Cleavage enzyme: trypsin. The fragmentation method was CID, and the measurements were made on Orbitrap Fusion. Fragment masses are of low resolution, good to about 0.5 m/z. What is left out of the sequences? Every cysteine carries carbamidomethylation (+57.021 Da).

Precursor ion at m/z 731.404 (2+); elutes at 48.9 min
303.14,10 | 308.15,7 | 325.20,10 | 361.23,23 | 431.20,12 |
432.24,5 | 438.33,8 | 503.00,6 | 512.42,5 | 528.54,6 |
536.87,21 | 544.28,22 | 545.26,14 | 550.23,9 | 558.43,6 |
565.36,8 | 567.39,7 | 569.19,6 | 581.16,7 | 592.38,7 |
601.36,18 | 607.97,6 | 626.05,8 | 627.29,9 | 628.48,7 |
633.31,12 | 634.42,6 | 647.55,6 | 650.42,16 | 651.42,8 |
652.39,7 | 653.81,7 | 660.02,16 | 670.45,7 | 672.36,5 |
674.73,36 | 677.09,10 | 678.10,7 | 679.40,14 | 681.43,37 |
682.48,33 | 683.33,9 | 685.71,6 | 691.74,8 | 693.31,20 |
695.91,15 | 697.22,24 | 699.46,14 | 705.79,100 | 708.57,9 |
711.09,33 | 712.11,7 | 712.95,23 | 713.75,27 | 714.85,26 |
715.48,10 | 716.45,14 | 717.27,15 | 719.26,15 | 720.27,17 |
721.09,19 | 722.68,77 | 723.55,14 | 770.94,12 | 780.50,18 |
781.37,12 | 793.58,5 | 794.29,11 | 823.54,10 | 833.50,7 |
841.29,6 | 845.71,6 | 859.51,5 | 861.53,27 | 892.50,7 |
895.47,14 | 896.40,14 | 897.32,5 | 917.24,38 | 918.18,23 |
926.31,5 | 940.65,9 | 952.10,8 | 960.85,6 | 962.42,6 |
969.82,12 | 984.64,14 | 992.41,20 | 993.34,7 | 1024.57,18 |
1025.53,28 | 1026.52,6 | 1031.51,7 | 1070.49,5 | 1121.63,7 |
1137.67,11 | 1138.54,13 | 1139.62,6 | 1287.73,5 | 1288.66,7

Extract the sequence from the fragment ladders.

In neutral form, the 2+ precursor at m/z 731.404 has a mass of 1460.793 Da.

The y series is read from the C-terminus and starts from water plus a proton (19.018):
y ion 303.14: +284.12 = a gap (could be F + H, or H + M(+15.99), or K/Q + R, in either order)
y ion 431.20: +128.06 = K/Q
y ion 544.28: +113.08 = L/I
y ion 681.43: +137.15 = H
y ion 780.50: +99.07 = V
y ion 895.47: +114.97 = D
y ion 1024.57: +129.10 = E
y ion 1137.67: +113.10 = L/I
From the last y ion to the whole peptide (MH+): 324.13 = unidentified residues

b series, N-terminal residue first, counted from a proton (1.007):
b ion 325.20: +324.19 = unidentified residues
b ion 438.33: +113.13 = L/I
b ion 567.39: +129.06 = E
b ion 1031.51: +464.12 = unidentified residues
b ion 1287.73: +256.22 = a gap consistent with K/Q + K/Q
Gap from the last b ion to MH+ - H2O: 156.06 = R

Across the two ladders, b 1287.73 to the complement of y 303.14: 128.06 = a gap (could be K/Q, or A + G, in either order)

So far the sequence reads [324.19 Da]LEDVHL(K/Q)[128.06 Da]R, with masses in place of the unread parts. Leu and Ile weigh the same, so both are written L.

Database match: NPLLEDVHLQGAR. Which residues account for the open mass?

Gap 324.19 -> NPL (324.180)
Gap 128.06 -> GA (128.059)
The peptide's calculated mass is 1460.774 Da.

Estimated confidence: secure, 99%
Explained peaks:
303.14 y3
308.15 b3-NH3
325.20 b3
431.20 y4
438.33 b4
544.28 y5
567.39 b5
626.05 y11^2
674.73 y12^2
681.43 y6
722.68 precursor-H2O^2
780.50 y7
895.47 y8
1024.57 y9
1031.51 b9
1137.67 y10
1287.73 b12